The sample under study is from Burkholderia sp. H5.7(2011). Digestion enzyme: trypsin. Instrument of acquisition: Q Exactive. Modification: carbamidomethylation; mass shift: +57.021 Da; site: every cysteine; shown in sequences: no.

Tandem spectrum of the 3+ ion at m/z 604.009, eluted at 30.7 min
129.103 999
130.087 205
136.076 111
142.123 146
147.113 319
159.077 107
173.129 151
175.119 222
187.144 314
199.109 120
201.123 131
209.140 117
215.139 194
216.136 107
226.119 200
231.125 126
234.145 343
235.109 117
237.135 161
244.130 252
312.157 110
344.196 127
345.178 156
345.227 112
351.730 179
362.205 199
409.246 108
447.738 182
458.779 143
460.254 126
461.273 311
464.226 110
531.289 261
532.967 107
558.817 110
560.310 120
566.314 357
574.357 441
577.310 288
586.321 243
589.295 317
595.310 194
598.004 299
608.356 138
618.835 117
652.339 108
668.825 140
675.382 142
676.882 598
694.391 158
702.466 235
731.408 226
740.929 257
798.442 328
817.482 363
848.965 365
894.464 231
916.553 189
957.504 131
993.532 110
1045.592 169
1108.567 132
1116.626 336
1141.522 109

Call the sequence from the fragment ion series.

With m/z 604.009 and charge 3+, the precursor has a neutral mass of 1809.005 Da.

Stepping through the y ions from the C-terminus, beginning from water plus a proton (19.018):
y1 147.113: +128.095 = K
y2 234.145: +87.032 = S
y3 362.205: +128.060 = Q
y4 461.273: +99.068 = V
y5 574.357: +113.084 = L/I
y7 817.482: +243.125 = maybe D + K, or R + S; order not shown
y8 916.553: +99.071 = V
y9 1045.592: +129.039 = E
y10 1116.626: +71.034 = A
Gap from the last y ion to MH+: 693.39 = a stretch of undetermined residues

Starting from a proton (1.007), the b series reads from the N-terminus:
b2 215.139: +214.132 = maybe L/I + T; order not shown
b ion 694.391: +479.252 = a stretch of undetermined residues
b ion 894.464: +200.073 = maybe A + E; order not shown
b ion 993.532: +99.068 = V
b ion 1108.567: +115.035 = D

Between the cleavages of b 1108.567 and y 574.357, by the precursor mass: 128.10 = K

What the steps support is {214.132}{479.252}AEVDKLVQSK; they leave the rest open. I and L are not distinguished.

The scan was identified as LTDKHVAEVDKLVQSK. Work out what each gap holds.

214.132 Da is LT, whose residues add up to 214.132.
479.252 Da is DKHV, whose residues add up to 479.249.
The whole peptide comes to 1809.000 Da, against 1809.005 measured.

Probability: 0.99
Marked peaks:
| m/z | ion |
|---|---|
| 129.103 | y1-H2O |
| 130.087 | y1-NH3 |
| 147.113 | y1 |
| 187.144 | a2 |
| 209.140 | int(HV-CO) |
| 215.139 | b2 |
| 216.136 | y2-H2O |
| 234.145 | y2 |
| 237.135 | int(HV) |
| 244.130 | int(DK) |
| 312.157 | b3-H2O |
| 344.196 | y3-H2O |
| 345.178 | y3-NH3 |
| 351.730 | y6^2 |
| 362.205 | y3 |
| 409.246 | y7^2 |
| 447.738 | b8^2 |
| 458.779 | y8^2 |
| 461.273 | y4 |
| 558.817 | y10^2 |
| 566.314 | y15^3 |
| 574.357 | y5 |
| 577.310 | b5-H2O |
| 598.004 | precursor-H2O^3 |
| 608.356 | y11^2 |
| 618.835 | b11^2 |
| 675.382 | b12^2 |
| 676.882 | y12^2 |
| 694.391 | b6 |
| 740.929 | y13^2 |
| 798.442 | y14^2 |
| 817.482 | y7 |
| 848.965 | y15^2 |
| 894.464 | b8 |
| 916.553 | y8 |
| 993.532 | b9 |
| 1045.592 | y9 |
| 1108.567 | b10 |
| 1116.626 | y10 |